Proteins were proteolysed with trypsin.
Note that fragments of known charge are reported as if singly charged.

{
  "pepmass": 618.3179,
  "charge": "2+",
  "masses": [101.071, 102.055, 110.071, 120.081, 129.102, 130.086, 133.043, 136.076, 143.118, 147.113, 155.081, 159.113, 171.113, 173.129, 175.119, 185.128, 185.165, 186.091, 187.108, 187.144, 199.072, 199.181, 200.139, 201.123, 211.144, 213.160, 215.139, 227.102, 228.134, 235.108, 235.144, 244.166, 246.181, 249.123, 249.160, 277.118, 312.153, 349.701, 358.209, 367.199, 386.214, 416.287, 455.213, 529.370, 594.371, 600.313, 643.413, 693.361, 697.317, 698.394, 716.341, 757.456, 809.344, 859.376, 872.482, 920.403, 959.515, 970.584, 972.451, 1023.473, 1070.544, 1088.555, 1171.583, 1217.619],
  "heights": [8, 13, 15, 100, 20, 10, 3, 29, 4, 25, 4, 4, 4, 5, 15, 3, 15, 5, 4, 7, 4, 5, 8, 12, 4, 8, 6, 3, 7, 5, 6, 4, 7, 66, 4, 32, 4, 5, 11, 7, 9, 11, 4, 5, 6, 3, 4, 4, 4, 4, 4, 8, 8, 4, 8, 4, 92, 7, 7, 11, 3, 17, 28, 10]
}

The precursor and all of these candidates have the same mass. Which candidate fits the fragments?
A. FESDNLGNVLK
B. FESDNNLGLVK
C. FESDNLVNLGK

Option B.

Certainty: high, 99%
Fragment assignments:
imm. E: 102.055
imm. F: 120.081
y1-H2O: 129.102
y1-NH3: 130.086
internal-LG-CO: 143.118
y1: 147.113
internal-LG: 171.113
internal-LV-CO: 185.165
internal-NL-CO: 200.139
internal-LV: 213.160
internal-NL: 228.134
y2: 246.181
a2: 249.123
b2: 277.118
y4: 416.287
y5: 529.370
y6: 643.413
y7: 757.456
y8: 872.482
y9: 959.515
y10-H2O: 1070.544
y10: 1088.555